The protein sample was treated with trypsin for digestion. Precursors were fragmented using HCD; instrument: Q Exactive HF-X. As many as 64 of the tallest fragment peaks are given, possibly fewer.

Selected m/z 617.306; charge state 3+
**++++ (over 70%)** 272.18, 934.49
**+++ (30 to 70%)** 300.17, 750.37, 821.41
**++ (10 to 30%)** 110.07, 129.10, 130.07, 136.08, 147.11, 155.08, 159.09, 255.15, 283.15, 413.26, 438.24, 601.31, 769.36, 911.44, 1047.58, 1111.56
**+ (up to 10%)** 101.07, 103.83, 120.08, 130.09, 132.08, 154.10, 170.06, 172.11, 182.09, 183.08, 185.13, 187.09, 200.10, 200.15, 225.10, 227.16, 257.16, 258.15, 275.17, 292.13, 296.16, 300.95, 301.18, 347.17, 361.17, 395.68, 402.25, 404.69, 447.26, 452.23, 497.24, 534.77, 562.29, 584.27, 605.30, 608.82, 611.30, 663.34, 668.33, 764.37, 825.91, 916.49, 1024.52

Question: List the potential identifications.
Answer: QALSDSHSIFYYYQK (prob. 99%)

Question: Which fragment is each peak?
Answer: 136.08 [imm(Y)] | 911.44 [y6] | 769.36 [y12²⁺] | 147.11 [y1] | 438.24 [y3] | 601.31 [y4] | 110.07 [imm(H)] | 1111.56 [y8] | 129.10 [y1-H2O] | 120.08 [imm(F)] | 764.37 [y5] | 404.69 [b8-H2O²⁺] | 275.17 [y2] | 611.30 [precursor-H2O³⁺] | 258.15 [y2-NH3] | 130.09 [y1-NH3] | 534.77 [b10-H2O²⁺] | 172.11 [a2] | 497.24 [b5-H2O] | 361.17 [b7-H2O²⁺] | 101.07 [a1] | 257.16 [y2-H2O] | 825.91 [y13²⁺] | 200.10 [b2] | 1024.52 [y7] | 668.33 [y10²⁺] | 584.27 [b6-H2O] | 182.09 [b2-H2O] | 183.08 [b2-NH3] | 296.16 [b3-NH3]

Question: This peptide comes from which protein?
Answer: Alpha-glucosidase (KII88_07555, A0AB35G0W7, Leuconostoc gelidum), residues 460 to 474.

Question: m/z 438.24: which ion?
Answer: The signal at m/z 438.24 corresponds to y3, namely the last 3 residues (YQK), charge 1+.